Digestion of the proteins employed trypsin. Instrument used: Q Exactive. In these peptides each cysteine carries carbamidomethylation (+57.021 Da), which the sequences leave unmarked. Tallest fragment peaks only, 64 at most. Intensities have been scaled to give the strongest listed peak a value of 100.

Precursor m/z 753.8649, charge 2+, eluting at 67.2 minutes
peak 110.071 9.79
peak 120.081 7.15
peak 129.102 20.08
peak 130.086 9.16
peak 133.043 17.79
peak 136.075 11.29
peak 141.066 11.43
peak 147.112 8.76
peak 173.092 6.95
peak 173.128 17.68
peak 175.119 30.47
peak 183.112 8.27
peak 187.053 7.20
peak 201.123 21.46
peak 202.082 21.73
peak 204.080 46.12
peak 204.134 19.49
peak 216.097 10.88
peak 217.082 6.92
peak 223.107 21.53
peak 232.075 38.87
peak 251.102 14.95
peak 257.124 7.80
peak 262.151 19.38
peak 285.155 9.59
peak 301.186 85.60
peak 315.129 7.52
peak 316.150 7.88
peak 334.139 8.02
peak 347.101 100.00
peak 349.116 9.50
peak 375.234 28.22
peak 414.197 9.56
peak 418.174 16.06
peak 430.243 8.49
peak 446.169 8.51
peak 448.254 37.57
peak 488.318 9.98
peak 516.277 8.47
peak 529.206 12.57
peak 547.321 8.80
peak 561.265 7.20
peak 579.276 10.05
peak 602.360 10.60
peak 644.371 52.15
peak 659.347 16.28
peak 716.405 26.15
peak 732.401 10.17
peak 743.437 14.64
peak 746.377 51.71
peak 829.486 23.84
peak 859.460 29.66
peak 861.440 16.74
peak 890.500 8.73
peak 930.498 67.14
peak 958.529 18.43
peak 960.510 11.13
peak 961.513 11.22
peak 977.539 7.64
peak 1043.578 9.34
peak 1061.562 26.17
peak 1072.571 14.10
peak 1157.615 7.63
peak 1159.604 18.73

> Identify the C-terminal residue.
The residue is lysine (K).

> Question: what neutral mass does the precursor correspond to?
1505.715 Da, where the mass equals 2 times (m/z − 1.00728).

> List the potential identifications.
CADVTVEGQVFPGK, secure

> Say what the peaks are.
y1 +K (147.112); y2 +G (204.134); y3 +P (301.186); y4 +F (448.254); y5 +V (547.321); y7 +GQ (732.401); y8 +E (861.440); y9 +V (960.510); y10 +T (1061.562); b2 +CA (232.075); b3 +D (347.101); b4 +V (446.169); y1-18 (129.102); y1-17 (130.086); y4-18 (430.243); b5-18 (529.206); a1 (133.043); a2 (204.080); a4 (418.174); GQV internal (285.155); EGQ internal (315.129); DVT internal (316.150); VEGQ internal (414.197); imm. F (120.081); y9 isotope (961.513)

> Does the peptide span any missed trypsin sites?
It has none.

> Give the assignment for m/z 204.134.
What appears at m/z 204.134 is y2, namely the last 2 residues (GK), charge 1+.

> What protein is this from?
LRP chaperone MESD (A0A8C4DIJ3), residues 115 to 128.